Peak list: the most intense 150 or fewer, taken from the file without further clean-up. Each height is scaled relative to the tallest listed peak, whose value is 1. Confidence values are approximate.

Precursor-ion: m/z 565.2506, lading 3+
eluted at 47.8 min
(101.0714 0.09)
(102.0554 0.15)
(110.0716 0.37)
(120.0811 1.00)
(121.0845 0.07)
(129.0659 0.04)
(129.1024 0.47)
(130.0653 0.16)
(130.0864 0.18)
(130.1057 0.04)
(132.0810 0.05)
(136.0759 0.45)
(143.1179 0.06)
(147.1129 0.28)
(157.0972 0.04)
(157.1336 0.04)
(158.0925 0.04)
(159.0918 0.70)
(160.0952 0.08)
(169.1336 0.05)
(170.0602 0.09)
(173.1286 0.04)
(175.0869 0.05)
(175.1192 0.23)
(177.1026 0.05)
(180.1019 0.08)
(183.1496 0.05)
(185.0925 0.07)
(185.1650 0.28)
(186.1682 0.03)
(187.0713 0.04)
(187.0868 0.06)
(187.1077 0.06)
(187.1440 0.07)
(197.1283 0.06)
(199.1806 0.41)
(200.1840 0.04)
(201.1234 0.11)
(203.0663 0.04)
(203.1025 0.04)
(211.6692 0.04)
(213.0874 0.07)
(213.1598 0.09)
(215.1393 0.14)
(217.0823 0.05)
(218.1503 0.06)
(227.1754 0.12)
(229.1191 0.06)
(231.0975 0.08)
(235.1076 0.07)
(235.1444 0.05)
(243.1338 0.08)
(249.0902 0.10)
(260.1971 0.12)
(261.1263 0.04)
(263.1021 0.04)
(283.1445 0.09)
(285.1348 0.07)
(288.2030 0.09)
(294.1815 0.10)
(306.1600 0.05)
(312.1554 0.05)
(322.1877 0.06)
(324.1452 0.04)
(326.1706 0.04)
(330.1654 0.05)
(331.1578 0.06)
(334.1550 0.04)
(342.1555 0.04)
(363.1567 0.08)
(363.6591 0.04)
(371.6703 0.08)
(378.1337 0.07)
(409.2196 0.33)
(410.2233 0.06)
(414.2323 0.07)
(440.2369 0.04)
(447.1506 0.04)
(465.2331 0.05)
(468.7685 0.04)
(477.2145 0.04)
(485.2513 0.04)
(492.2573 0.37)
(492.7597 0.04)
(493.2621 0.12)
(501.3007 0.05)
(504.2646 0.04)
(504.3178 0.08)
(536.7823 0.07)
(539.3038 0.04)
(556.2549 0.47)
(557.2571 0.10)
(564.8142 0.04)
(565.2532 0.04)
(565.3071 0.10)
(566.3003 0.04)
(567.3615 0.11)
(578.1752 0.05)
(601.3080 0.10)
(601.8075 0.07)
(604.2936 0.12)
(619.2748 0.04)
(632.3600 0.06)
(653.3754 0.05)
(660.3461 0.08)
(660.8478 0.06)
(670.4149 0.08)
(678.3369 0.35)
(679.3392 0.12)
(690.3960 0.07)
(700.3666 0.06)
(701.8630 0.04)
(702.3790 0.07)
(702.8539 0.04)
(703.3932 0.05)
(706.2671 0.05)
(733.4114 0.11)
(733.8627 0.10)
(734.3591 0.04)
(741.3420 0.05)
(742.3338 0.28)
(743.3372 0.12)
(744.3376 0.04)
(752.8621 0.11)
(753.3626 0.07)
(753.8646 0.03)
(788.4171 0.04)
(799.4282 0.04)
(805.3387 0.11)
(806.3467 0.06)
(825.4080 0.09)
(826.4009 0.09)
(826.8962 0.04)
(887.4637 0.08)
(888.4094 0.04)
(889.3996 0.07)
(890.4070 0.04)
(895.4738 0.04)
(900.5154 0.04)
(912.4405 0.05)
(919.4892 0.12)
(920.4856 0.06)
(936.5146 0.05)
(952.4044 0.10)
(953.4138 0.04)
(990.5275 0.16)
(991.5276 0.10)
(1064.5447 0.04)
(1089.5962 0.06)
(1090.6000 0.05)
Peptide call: VKM[+15.9949]EDGEFWM[+15.9949]SFR
How sure: confident
Modifications: oxidation on M3 and oxidation on M10
Formula: C75H108N18O23S2
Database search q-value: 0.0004
Protein's organism: Mus musculus
Neutral mass: 1692.730 Da
Marked peaks:
102.0554	imm E
120.0811	imm F
121.0845	imm F iso1
158.0925	y1-NH3+
159.0918	imm W
160.0952	imm W iso1
175.1192	y1+
322.1877	y2+
363.1567	y5-NH3++
363.6591	y5-NH3++ iso1
371.6703	y5++
409.2196	y3+
410.2233	y3+ iso1
492.2573	y4-CH4SO+
493.2621	y4-CH4SO+ iso1
556.2549	y4+
557.2571	y4+ iso1
565.2532	prec+++
619.2748	b5+
678.3369	y5-CH4SO+
679.3392	y5-CH4SO+ iso1
741.3420	b7-CH4SO+
742.3338	y5+
743.3372	y5+ iso1
744.3376	y5+ iso2
805.3387	b7+
806.3467	b7+ iso1
825.4080	y6-CH4SO+
888.4094	b8-CH4SO+
889.3996	y6+
890.4070	y6+ iso1
952.4044	b8+
953.4138	b8+ iso1

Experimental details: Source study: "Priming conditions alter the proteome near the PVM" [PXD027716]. Organism of origin: Mus musculus. The sample: strain: T. gondii ME49 expressing GFP and luciferase; material: bone marrow-derived dendritic cells; treatment: Toxoplasma gondii infection; time: 2 h post-infection. Digest: trypsin. Instrument = Q Exactive HF; fragmentation = HCD.